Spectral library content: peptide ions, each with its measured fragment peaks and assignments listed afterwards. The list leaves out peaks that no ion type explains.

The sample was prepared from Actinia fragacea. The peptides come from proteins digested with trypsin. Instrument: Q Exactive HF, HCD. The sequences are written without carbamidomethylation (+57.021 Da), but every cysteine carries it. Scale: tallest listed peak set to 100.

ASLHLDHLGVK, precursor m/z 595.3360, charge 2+
110.071 : 89 Imm-H
129.102 : 50 y(1)-H2O+
130.086 : 29 y(1)-NH3+
147.112 : 57 y(1)+
159.076 : 15 b(2)+
223.155 : 18 internal-LH-CO
246.180 : 15 y(2)+
251.149 : 31 internal-LH
254.149 : 12 b(3)-H2O+
303.201 : 36 y(3)+
366.175 : 24 internal-HLD
381.223 : 28 a(4)+
387.696 : 10 b(7)++
409.217 : 37 b(4)+
416.284 : 21 y(4)+
459.759 : 100 y(8)++
472.748 : 51 b(9)++
479.259 : 11 internal-LHLD
516.301 : 22 y(9)++
553.343 : 35 y(5)+
559.816 : 17 y(10)++
586.330 : 21 precursor-H2O++
637.328 : 18 b(6)+
668.369 : 39 y(6)+
746.387 : 12 a(7)+
774.386 : 23 b(7)+
781.453 : 81 y(7)+
887.468 : 10 b(8)+
918.510 : 44 y(8)+
944.488 : 18 b(9)+
1043.557 : 9 b(10)+
Certainty: 99%

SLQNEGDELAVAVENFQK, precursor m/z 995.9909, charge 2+
101.071 : 52 Imm-Q
120.081 : 12 Imm-F
147.113 : 13 y(1)+
173.129 : 42 a(2)+
201.124 : 26 b(2)+
226.083 : 14 internal-NE-H2O
242.150 : 13 internal-LQ
243.109 : 15 internal-QN
244.093 : 15 internal-NE
275.171 : 18 y(2)+
302.099 : 9 internal-EGD
329.183 : 20 b(3)+
372.151 : 9 internal-QNE
422.241 : 14 y(3)+
536.282 : 31 y(4)+
555.240 : 11 b(5)-NH3+
572.267 : 17 b(5)+
665.327 : 44 y(5)+
764.392 : 28 y(6)+
835.432 : 100 y(7)+
873.345 : 11 b(8)+
934.497 : 35 y(8)+
1005.531 : 51 y(9)+
1118.616 : 27 y(10)+
1247.657 : 17 y(11)+
1362.670 : 11 y(12)+
1419.719 : 31 y(13)+
1420.714 : 39 y(13)+ isotope
1548.754 : 11 y(14)+
1662.794 : 13 y(15)+
Certainty: 99%

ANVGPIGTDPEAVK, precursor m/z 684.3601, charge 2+
127.086 : 9 internal-GP-CO
129.102 : 20 y(1)-H2O+
130.086 : 9 y(1)-NH3+
147.112 : 19 y(1)+
155.081 : 14 internal-GP
169.060 : 11 b(2)-NH3+
186.086 : 100 b(2)+
268.164 : 10 internal-GPI
285.154 : 14 b(3)+
325.149 : 10 b(4)-NH3+
484.239 : 12 internal-PIGTD
513.774 : 31 y(10)++
543.311 : 77 y(5)+
658.336 : 9 y(6)+
759.382 : 12 y(7)+
816.405 : 70 y(8)+
929.487 : 17 y(9)+
1026.541 : 49 y(10)+
1083.562 : 58 y(11)+
Certainty: 99%